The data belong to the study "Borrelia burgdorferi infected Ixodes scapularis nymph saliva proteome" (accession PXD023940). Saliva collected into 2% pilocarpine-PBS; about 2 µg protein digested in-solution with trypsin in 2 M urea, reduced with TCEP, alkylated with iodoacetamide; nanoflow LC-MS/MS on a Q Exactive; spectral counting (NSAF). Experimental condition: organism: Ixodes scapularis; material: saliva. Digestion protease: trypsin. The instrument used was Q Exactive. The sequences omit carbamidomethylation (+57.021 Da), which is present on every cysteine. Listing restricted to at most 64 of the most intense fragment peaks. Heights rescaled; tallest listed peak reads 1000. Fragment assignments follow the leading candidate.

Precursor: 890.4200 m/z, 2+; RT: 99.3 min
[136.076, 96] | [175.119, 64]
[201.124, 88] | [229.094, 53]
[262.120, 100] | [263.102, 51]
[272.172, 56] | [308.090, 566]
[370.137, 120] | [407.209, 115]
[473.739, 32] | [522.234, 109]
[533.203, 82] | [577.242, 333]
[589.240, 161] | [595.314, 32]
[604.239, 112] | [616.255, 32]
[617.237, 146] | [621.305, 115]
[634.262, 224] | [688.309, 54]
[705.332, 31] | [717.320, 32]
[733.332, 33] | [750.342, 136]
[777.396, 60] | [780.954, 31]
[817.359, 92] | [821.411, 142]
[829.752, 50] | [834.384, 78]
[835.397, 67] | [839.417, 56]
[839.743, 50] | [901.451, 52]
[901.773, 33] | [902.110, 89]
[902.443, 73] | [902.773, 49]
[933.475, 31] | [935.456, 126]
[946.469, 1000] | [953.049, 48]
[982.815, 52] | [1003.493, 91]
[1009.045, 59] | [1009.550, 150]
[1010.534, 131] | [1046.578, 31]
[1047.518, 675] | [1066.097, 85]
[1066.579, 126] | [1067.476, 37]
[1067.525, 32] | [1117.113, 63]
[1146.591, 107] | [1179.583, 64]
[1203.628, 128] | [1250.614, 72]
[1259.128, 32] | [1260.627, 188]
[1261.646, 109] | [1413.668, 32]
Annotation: 946.469 y8, 1047.518 y9, 577.242 b5, 634.262 b6, 1260.627 y12, 617.237 b6-NH3, 750.342 y6, 621.305 y5, 407.209 y3, 522.234 y4, 1146.591 y10, 262.120 int(FN), 817.359 b8-NH3, 201.124 int(VT), 834.384 b8, 175.119 y1, 229.094 int(NGG), 733.332 b7, 616.255 b6-H2O, 473.739 y8²⁺
Rank 1: (pyro)-QFFNGGVTPVEVDTMR
How sure: firm
Elemental formula: C79H118N20O25S
Mass error: -2.4 ppm
Bond coverage: 10 of 15
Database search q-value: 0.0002
Source protein: Serpin-2, putative (8036358, B7Q5W3)
Location: 208-223